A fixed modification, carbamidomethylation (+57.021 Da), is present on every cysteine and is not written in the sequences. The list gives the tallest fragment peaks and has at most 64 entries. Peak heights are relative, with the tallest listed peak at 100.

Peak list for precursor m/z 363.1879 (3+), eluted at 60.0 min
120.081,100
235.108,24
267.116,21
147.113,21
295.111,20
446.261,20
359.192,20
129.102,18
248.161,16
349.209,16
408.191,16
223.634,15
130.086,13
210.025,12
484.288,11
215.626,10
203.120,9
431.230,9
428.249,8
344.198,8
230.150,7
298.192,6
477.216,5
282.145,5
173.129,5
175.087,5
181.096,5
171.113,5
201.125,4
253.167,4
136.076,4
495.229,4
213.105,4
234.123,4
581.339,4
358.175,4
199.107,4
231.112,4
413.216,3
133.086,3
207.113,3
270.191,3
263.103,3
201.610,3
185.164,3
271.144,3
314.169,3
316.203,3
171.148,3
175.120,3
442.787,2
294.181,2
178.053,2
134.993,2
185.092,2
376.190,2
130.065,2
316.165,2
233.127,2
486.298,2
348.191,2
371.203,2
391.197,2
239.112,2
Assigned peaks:
147.113 y1
248.161 y2
349.209 y3
446.261 y4
223.634 y4(2+)
295.111 b2
408.191 b3
495.229 b4
129.102 y1-H2O
130.086 y1-NH3
230.150 y2-H2O
428.249 y4-H2O
231.112 b2-CH4SO
344.198 b3-CH4SO
431.230 b4-CH4SO
477.216 b4-H2O
267.116 a2
171.113 int(PT-CO)
173.129 int(LS-CO)
181.096 int(PT-H2O)
199.107 int(PT)
201.125 int(LS)
207.113 int(SF-CO)
235.108 int(SF)
348.191 int(FLS)
120.081 immonium F
ID: M[+15.9949]FLSFPTTK
Certainty: firm, 99%
Mods: oxidation on M1; Molecular formula: C51H78N10O14S; Bonds covered: 7 of 8; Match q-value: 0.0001; Observed mass: 1086.542 Da; Order not shown by the fragments: M1-F2

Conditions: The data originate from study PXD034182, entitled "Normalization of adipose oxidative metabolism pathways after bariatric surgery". Species of origin: Homo sapiens. Tissue lysed in 1% sodium deoxycholate, top-12 serum protein depletion, reduction, alkylation, trypsin in-solution digestion, C18 desalting; nanoLC (Easy-nLC1200, C18) coupled to Q Exactive HF, label-free DDA. Conditions of this sample: material: subcutaneous abdominal adipose tissue; clinical group: morbid obesity; time: baseline (at surgery). Digestion of the proteins employed trypsin. MS instrument: Q Exactive HF | fragmentation: HCD.